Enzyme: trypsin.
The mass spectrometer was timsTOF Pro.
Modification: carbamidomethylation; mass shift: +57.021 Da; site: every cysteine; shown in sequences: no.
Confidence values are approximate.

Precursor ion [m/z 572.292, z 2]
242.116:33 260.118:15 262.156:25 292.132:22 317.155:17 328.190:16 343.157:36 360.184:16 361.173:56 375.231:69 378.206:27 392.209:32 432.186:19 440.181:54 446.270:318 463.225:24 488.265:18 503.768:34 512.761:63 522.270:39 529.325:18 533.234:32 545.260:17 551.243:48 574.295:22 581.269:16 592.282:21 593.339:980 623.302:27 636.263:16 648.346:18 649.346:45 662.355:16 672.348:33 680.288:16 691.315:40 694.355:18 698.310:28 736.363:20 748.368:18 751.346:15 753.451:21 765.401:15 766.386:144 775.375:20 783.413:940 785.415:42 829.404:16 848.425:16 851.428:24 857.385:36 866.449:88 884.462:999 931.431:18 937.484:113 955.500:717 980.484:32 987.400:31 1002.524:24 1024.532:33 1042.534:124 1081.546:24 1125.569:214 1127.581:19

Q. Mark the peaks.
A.
242.116: b3-H2O
262.156: y2
343.157: b4-H2O
361.173: b4
375.231: y3
392.209: y6++
446.270: y4
512.761: y9-H2O++
522.270: internal W(kyn)FAL
533.234: b5-H2O
551.243: b5
593.339: y5
698.310: b6
751.346: b7-H2O
765.401: y6-H2O
766.386: y6-NH3
783.413: y6
866.449: y7-H2O
884.462: y7
937.484: y8-H2O
955.500: y8
1024.532: y9-H2O
1042.534: y9

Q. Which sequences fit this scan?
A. TSATW(kyn)FALSR (prob. 90%)

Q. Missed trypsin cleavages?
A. No missed sites.

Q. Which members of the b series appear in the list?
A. b4, b5 and b6.

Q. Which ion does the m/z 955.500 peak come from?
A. m/z 955.500 = y8; the last 8 residues (ATWFALSR), charge 1+.

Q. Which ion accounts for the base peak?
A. Ion: y7. m/z: 884.462. Corresponds to the last 7 residues (TWFALSR), charge 1+.